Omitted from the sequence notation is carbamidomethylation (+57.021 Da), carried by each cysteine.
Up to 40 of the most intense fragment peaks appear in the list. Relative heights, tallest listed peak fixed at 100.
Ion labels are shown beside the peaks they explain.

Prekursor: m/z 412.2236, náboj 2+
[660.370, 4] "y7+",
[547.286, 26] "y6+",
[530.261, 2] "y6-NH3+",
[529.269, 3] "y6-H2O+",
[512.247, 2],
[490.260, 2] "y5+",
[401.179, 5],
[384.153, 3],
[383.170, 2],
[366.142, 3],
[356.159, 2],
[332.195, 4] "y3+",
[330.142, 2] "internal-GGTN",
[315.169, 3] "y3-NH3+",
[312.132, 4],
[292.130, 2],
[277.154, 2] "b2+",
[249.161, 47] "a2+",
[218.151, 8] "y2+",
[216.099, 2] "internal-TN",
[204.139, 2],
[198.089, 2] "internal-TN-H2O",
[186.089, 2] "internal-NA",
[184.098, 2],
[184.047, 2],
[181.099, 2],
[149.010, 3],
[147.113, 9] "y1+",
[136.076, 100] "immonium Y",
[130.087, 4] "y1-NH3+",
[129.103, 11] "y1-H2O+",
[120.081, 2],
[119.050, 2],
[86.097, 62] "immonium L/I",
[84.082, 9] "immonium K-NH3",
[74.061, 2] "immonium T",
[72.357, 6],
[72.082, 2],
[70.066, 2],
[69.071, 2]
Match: YIGGTNAK
Posterior probability: 60%
Not ruled out: YLGGTNAK (25%)
The I/L forms fit the peaks equally well.
Neutral mass: 822.433 Da

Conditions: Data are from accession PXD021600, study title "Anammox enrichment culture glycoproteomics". The study covers Candidatus Kuenenia stuttgartensis and Candidatus Brocadia sapporoensis. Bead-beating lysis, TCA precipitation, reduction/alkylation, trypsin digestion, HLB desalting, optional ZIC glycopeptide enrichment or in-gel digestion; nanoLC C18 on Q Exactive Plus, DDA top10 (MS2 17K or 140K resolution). Experimental condition: material: enrichment culture biomass. Protease for the digest: trypsin. The data were collected using HCD fragmentation.